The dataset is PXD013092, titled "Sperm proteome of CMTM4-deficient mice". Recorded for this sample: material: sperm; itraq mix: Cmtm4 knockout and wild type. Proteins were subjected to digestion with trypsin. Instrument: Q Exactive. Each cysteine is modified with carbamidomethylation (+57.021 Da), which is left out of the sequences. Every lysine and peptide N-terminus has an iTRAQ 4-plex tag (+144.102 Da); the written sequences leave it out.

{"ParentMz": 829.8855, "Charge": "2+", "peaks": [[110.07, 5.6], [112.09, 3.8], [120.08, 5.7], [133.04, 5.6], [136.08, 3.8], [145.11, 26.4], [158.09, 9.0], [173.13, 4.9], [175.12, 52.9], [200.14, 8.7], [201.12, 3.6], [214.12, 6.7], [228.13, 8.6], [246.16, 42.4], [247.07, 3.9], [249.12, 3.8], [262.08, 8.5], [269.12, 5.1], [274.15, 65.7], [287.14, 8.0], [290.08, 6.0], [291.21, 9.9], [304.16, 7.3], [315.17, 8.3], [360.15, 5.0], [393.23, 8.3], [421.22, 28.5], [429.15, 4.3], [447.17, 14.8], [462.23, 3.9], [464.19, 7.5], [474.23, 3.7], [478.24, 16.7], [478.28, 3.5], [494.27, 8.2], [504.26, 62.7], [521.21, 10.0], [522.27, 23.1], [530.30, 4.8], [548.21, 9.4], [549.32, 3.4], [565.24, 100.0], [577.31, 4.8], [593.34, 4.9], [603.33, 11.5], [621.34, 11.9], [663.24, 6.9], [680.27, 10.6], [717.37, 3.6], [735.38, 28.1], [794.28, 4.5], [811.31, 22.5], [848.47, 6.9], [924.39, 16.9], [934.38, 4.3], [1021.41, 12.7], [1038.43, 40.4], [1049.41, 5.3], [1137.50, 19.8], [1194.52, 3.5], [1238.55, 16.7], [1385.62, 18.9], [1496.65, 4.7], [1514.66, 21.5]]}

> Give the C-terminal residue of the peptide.
Arginine, symbol R.

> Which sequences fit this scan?
EFTVNIMDTCER
ID confidence: near certain, 99%

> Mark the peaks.
imm. R-NH3 112.09 | imm. F 120.08 | imm. C(cam) 133.04 | intact tag 145.11 | y1-NH3 158.09 | int(TV-CO) 173.13 | y1 175.12 | int(NI-CO) 200.14 | int(TV) 201.12 | int(VN) 214.12 | int(NI) 228.13 | a1 246.16 | int(MD) 247.07 | int(FT) 249.12 | int(TC) 262.08 | b1 274.15 | y2-NH3 287.14 | int(CE) 290.08 | y2 304.16 | int(TVN) 315.17 | a2 393.23 | b2 421.22 | y3-NH3 447.17 | int(FTVN) 462.23 | y3 464.19 | a3 494.27 | b3-H2O 504.26 | b3 522.27 | y4-NH3 548.21 | y4 565.24 | a4 593.34 | b4-H2O 603.33 | b4 621.34 | y5-NH3 663.24 | y5 680.27 | b5-H2O 717.37 | b5 735.38 | y6-NH3 794.28 | y6 811.31 | b6 848.47 | y7 924.39 | y8-NH3 1021.41 | y8 1038.43 | y9 1137.50 | y10 1238.55 | y11 1385.62

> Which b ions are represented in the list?
b1, b2, b3, b4, b5 and b6.

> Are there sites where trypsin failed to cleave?
Missed sites: 0.

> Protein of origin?
DnaJ homolog subfamily A member 3, mitochondrial (Dnaja3, Q99M87), residues 227 to 238.

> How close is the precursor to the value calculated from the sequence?
The mass error is +0.2 ppm, as the calculated m/z is 829.8854.